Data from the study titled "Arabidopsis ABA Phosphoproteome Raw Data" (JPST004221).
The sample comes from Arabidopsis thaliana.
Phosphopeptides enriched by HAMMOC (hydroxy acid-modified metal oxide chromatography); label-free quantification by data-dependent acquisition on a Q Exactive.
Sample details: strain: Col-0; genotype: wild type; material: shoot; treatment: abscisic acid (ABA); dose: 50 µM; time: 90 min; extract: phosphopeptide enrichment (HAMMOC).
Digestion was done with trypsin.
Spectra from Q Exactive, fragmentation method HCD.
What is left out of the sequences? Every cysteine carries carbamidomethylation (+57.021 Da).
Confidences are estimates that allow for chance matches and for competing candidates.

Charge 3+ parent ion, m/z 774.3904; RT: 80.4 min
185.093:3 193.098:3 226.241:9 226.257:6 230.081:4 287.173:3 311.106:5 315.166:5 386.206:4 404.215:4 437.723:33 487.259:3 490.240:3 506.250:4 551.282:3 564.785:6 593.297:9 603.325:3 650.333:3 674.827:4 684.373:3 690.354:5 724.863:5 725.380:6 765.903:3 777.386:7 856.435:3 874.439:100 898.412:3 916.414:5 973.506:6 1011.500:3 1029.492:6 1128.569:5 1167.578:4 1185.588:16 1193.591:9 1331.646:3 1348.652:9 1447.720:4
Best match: TGGVAGGNQSSIVGYVPSSLSNNR
Confidence: high
Other contenders: n/a
Theoretical neutral mass: 2320.1408 Da; Error: +3.7 ppm; Share of listed intensity explained: 74%; Cleavages seen: 12 of 23; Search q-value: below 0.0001; Precursor neutral mass: 2320.149 Da; Stretches of unproven order: T1-V4, G6-S11, S21-R24
Peak assignments:
ion	m/z
int(PS)	185.093
a4	287.173
b4	315.166
b5	386.206
y8(2+)	437.723
y9(2+)	487.259
y4	490.240
y5	603.325
y6	690.354
y7	777.386
y8-H2O	856.435
y8	874.439
b11-H2O	898.412
b11	916.414
y9	973.506
b12	1029.492
b13	1128.569
b14-H2O	1167.578
b14	1185.588
y11	1193.591
b15	1348.652
b16	1447.720